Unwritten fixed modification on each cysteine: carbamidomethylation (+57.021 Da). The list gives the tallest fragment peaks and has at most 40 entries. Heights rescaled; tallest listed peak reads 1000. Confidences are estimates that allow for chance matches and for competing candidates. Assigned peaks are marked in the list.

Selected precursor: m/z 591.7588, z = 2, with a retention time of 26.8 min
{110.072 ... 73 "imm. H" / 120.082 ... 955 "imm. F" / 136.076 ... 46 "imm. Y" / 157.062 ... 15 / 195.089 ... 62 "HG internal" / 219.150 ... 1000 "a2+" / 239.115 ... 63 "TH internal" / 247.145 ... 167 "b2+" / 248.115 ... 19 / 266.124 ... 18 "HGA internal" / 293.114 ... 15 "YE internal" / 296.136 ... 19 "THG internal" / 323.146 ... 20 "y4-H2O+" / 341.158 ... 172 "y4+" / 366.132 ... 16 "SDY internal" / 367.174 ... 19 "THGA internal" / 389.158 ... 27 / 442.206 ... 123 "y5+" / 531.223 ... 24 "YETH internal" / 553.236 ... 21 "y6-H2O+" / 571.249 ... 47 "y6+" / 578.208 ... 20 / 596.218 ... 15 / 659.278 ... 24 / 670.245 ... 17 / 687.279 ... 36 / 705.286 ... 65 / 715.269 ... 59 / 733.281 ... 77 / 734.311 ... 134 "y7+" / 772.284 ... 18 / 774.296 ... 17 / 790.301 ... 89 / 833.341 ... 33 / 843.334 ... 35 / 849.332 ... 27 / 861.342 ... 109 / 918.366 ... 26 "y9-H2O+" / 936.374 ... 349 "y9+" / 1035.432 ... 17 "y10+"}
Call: FVSDYETHGAG [almost certain]
Modifications: none; Mass error: +3.5 ppm; Explained intensity: 83%; Cleavages seen: 6 of 10; Protein match: Neuropilin-1 (NRP1, O14786); Residues: 123-133; Protein's organism: Homo sapiens; Neutral mass: 1181.503 Da

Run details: Organism(s): Homo sapiens. Fragmented by HCD.